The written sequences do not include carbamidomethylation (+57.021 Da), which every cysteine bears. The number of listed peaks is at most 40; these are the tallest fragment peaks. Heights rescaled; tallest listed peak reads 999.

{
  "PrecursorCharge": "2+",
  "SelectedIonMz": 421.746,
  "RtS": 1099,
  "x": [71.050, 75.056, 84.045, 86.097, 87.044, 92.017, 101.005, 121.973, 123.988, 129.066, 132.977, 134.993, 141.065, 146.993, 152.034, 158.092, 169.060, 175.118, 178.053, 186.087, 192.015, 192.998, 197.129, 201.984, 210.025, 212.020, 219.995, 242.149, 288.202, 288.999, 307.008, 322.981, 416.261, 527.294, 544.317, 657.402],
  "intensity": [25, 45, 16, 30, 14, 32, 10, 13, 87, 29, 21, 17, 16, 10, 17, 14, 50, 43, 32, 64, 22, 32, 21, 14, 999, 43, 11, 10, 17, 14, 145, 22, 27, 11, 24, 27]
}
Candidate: GQLQQLR (almost certain)
Elemental formula: C35H63N13O11
Monoisotopic mass: 841.4770 Da
Share of listed intensity explained: 16%
Bonds covered: 5 of 6
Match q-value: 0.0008
Peak identities: 175.12 [y1], 288.20 [y2], 416.26 [y3], 544.32 [y4], 657.40 [y5], 186.09 [b2], 527.29 [y4-17], 169.06 [b2-17], 158.09 [a2], 84.05 [immonium Q-17], 86.10 [immonium L/I]

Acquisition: Sampled organism(s): Mus musculus. The sample: material: cerebral cortex; genotype: 14-3-3θ S232A knock-in; sex: male; time: 3 months of age; extract: anti-14-3-3θ immunoprecipitation. The digesting enzyme was trypsin. Instrument: LTQ Orbitrap Velos; fragmentation: HCD.